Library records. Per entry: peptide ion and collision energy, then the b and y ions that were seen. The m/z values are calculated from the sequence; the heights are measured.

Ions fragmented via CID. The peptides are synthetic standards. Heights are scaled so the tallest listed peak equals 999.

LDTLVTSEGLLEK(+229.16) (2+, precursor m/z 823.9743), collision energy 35
330.166	114	b3
376.276	999	y1
443.250	43	b4
502.795	29	y7^2
505.318	785	y2
542.318	128	b5
553.319	14	y8^2
602.853	171	y9^2
618.402	728	y3
643.366	128	b6
659.395	128	y10^2
709.919	114	y11^2
730.398	143	b7
731.486	285	y4
767.432	143	y12^2
788.508	928	y5
859.441	214	b8
916.462	157	b9
917.551	385	y6
1004.583	457	y7
1029.546	285	b10
1105.630	871	y8
1142.630	314	b11
1204.699	200	y9
1271.673	328	b12
1317.783	228	y10
1418.830	128	y11

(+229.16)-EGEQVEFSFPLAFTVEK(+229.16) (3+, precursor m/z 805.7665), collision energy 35
359.213	18	b1
376.276	400	y1
426.755	18	y5^2
505.318	999	y2
545.277	18	b3
567.342	272	y8^2
604.387	309	y3
640.876	91	y9^2
673.335	54	b4
684.392	54	y10^2
705.434	200	y4
757.926	36	y11^2
772.404	109	b5
822.448	18	y12^2
852.503	254	y5
871.982	18	y13^2
901.446	91	b6
923.540	73	y6
1029.043	18	y16^2
1036.624	18	y7
1048.515	73	b7
1133.677	164	y8
1135.547	73	b8
1282.615	436	b9
1367.777	18	y10
1563.789	18	b12

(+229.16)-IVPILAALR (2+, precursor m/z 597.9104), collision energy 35
175.119	50	y1
343.254	519	b1
359.240	10	y3
430.277	30	y4
442.323	539	b2
539.375	10	b3
543.361	40	y5
652.460	260	b4
656.445	20	y6
753.498	999	y7
765.544	160	b5
836.581	150	b6
852.567	589	y8
907.618	250	b7
1020.702	150	b8

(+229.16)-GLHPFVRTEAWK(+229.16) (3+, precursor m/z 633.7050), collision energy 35
269.171	57	b3^2
287.192	171	b1
376.276	485	y1
391.232	143	b5^2
400.276	285	b2
440.766	171	b6^2
510.295	342	y6^2
518.816	485	b7^2
537.335	856	b3
559.830	171	y7^2
562.355	371	y2
569.340	171	b8^2
669.380	200	b10^2
681.890	999	y9^2
750.420	571	y10^2
762.435	571	y4
781.456	57	b5
806.962	114	y11^2
863.482	885	y5
880.524	86	b6
1019.584	29	y6
1362.773	57	y9

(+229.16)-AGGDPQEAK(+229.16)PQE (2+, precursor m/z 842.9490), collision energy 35
301.207	40	b1
358.229	30	b2
373.172	50	y3
415.250	50	b3
529.788	20	y7^2
530.277	999	b4
578.314	20	y8^2
627.330	10	b5
656.867	539	b9^2
705.393	20	b10^2
730.430	130	y4
755.389	120	b6
769.422	80	b11^2
801.467	140	y5
884.431	80	b7
930.509	30	y6
955.468	40	b8
1155.621	699	y8
1312.726	80	b9
1384.691	20	y11

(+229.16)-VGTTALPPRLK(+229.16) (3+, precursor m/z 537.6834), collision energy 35
188.642	20	y1^2
323.234	20	y3^2
329.239	122	b1
371.760	41	y4^2
376.276	204	y1
386.260	61	b2
420.287	428	y5^2
476.829	82	y6^2
487.308	61	b3
489.360	306	y2
512.347	82	y7^2
561.845	224	b9^2
562.871	82	y8^2
588.355	122	b4
613.395	102	y9^2
618.387	61	b10^2
641.906	999	y10^2
659.393	571	b5
742.514	82	y4
772.477	550	b6
839.566	326	y5
952.651	41	y6
1023.688	20	y7
1124.735	20	y8

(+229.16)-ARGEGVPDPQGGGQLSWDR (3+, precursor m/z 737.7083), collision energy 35
322.190	10	b4^2
350.701	20	b5^2
400.235	30	b6^2
448.761	20	b7^2
457.308	20	b2
506.275	999	b8^2
554.801	10	b9^2
563.257	20	y4
600.791	60	y11^2
618.830	30	b10^2
643.372	10	b4
647.341	20	b11^2
675.852	20	b12^2
676.341	10	y5
700.394	20	b5
704.363	10	b13^2
706.831	50	y13^2
768.392	20	b14^2
799.462	50	b6
868.450	10	b16^2
918.443	10	y8
975.464	30	y9
1011.542	40	b8
1019.003	50	b18^2
1200.576	320	y11

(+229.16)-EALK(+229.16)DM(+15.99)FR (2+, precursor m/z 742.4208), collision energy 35
322.187	30	y2
359.213	60	b1
430.250	50	b2
450.800	30	b4^2
469.223	490	y3
471.257	20	y5^2
508.313	80	b5^2
543.334	50	b3
563.318	290	y7^2
584.250	40	y4
655.365	70	b7^2
900.592	60	b4
941.508	30	y5
1015.619	999	b5
1054.592	30	y6
1125.629	80	y7
1162.654	20	b6
1309.723	80	b7

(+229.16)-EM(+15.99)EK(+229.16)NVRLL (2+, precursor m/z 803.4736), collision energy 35
359.213	150	b1
401.287	90	y3
486.332	280	y6^2
500.355	140	y4
506.248	20	b2
550.853	40	y7^2
553.799	30	b5^2
603.334	20	b6^2
614.398	130	y5
624.371	529	y8^2
635.291	370	b3
681.384	939	b7^2
737.926	999	b8^2
971.656	619	y6
992.549	50	b4
1100.699	70	y7
1106.592	60	b5
1205.660	80	b6
1247.734	110	y8

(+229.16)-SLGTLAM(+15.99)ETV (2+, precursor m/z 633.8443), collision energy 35
219.134	187	y2
317.202	62	b1
348.177	125	y3
430.286	187	b2
487.308	125	b3
495.212	312	y4
566.249	999	y5
588.355	312	b4
679.333	125	y6
701.440	500	b5
772.477	562	b6
837.402	125	y8
919.512	375	b7
950.486	62	y9
1048.555	500	b8

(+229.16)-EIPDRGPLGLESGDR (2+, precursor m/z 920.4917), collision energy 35
359.213	161	b1
434.199	226	y4
472.297	226	b2
554.322	32	b8^2
578.807	290	y11^2
684.377	838	b4
684.847	258	y13^2
703.896	97	b11^2
733.348	64	y7
741.389	870	y14^2
833.436	741	b14^2
840.478	161	b5
846.432	32	y8
943.484	64	y9
1000.506	226	y10
1107.636	32	b8
1156.607	258	y11
1277.741	32	b10
1368.687	64	y13
1406.784	290	b11
1481.771	32	y14
1665.865	999	b14

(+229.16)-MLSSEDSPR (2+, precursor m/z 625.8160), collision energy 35
272.172	40	y2
359.204	649	y3
361.211	90	b1
474.231	220	y4
561.327	70	b3
603.273	40	y5
648.359	30	b4
690.305	30	y6
777.337	270	y7
890.421	130	y8
892.428	999	b6
979.460	150	b7
1076.513	30	b8